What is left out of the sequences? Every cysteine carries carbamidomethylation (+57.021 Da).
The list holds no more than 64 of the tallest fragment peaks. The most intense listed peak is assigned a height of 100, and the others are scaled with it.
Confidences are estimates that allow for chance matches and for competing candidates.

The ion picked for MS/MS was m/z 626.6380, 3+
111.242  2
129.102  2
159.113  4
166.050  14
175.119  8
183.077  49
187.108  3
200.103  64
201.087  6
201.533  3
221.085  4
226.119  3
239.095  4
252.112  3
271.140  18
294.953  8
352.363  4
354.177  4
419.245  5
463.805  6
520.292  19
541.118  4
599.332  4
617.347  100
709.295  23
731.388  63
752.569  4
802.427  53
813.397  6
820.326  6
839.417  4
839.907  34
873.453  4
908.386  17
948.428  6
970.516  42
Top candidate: AQAEQQ[Deamidated]HNPAANPTMIR, probability 0.35; AQAEQQHN[Deamidated]PAANPTMIR, probability 0.35; AQAEQ[Deamidated]QHNPAANPTMIR, probability 0.30
Source protein: CCR4-NOT transcription complex subunit 1 (CNOT1, A5YKK6); Species: Homo sapiens
Annotation (best match):
y1: 175.119
y3: 419.245
y4: 520.292
y5: 617.347
y6: 731.388
y7: 802.427
y9: 970.516
y15++: 839.907
b2: 200.103
b3: 271.140
b8: 908.386
y5-H2O: 599.332
b2-NH3: 183.077
int(AE): 201.087
int(HN): 252.112
int(NPAA): 354.177

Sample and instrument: The biological material was derived from Homo sapiens. Proteolysis: trypsin. Fragmentation: HCD.